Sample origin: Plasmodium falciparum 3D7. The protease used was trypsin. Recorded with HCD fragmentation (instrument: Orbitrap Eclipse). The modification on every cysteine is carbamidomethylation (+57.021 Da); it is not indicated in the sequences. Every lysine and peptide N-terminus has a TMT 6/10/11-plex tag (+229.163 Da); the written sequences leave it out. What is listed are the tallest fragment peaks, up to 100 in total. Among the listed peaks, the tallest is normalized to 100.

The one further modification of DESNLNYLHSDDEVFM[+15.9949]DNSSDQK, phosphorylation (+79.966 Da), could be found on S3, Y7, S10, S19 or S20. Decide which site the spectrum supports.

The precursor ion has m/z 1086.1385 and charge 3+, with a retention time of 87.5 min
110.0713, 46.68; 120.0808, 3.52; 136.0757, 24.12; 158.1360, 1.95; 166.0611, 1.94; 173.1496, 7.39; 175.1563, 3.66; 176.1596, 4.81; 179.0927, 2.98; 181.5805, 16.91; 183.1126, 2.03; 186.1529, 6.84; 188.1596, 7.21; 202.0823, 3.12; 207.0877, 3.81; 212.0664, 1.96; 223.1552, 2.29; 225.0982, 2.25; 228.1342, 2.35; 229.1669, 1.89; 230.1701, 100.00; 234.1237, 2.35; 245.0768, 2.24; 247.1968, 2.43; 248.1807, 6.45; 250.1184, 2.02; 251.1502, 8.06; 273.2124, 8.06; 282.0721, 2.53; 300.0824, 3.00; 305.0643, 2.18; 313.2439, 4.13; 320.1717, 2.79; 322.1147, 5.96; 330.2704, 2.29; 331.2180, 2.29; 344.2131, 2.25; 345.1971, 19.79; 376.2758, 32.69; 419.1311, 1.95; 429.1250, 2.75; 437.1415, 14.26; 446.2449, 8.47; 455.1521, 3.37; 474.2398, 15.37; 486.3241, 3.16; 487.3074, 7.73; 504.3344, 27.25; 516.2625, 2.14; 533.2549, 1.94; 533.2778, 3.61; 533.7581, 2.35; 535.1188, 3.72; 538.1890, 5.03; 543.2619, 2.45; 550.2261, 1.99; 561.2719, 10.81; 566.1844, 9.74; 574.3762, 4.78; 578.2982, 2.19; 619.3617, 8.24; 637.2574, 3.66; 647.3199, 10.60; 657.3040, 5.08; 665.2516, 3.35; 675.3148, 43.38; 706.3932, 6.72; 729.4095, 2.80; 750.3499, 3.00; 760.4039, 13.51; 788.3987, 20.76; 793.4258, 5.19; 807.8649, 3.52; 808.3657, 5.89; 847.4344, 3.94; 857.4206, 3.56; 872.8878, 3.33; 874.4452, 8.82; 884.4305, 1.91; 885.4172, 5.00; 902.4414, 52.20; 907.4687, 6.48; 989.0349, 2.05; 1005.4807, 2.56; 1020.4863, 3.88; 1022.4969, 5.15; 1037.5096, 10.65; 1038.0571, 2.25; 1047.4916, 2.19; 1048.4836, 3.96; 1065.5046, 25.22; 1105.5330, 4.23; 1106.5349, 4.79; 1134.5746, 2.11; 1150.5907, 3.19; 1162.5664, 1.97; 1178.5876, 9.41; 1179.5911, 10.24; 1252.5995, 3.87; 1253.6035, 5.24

The modified site is S10, giving DESNLNYLHS[+79.9663]DDEVFM[+15.9949]DNSSDQK. Fits S10, not Y7: b7 at 1065.5046 and b8 at 1178.5876. Compatible with b4 at 675.3148, b6 at 902.4414 and b7 at 1065.5046: S10. Not compatible: S3. Modification at S10 explains y5 at 793.4258, y6 at 907.4687 and y7 at 1022.4969; modification at S19 does not.

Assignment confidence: almost certain, 99%
Marked peaks: 230.1701 (tag ion); 902.4414 (b6); 110.0713 (imm. H); 675.3148 (b4); 376.2758 (y1); 504.3344 (y2); 1065.5046 (b7); 136.0757 (imm. Y); 788.3987 (b5); 345.1971 (b1); 474.2398 (b2); 760.4039 (a5); 561.2719 (b3); 1037.5096 (a7); 647.3199 (a4); 1179.5911 (b8 iso1); 1178.5876 (b8); 874.4452 (a6); 446.2449 (a2); 619.3617 (y3); 251.1502 (internal LH); 487.3074 (y2-NH3); 706.3932 (y4); 907.4687 (y6); 808.3657 (b12-H3PO4^2 iso1); 1253.6035 (y9-CH4SO iso1); 793.4258 (y5); 1022.4969 (y7); 657.3040 (b4-H2O); 885.4172 (b6-NH3); 1106.5349 (y8-CH4SO iso1); 1105.5330 (y8-CH4SO); 1048.4836 (b7-NH3); 1252.5995 (y9-CH4SO); 535.1188 (internal HS[+79.9663]DD); 533.2778 (a3); 120.0808 (imm. F); 807.8649 (b12-H3PO4^2); 1150.5907 (a8); 486.3241 (y2-H2O); 202.0823 (internal SN); 750.3499 (b11-H3PO4^2); 543.2619 (b3-H2O); 228.1342 (internal NL); 223.1552 (internal LH-CO); 245.0768 (internal DE); 1047.4916 (b7-H2O); 305.0643 (internal HS[+79.9663]); 884.4305 (b6-H2O)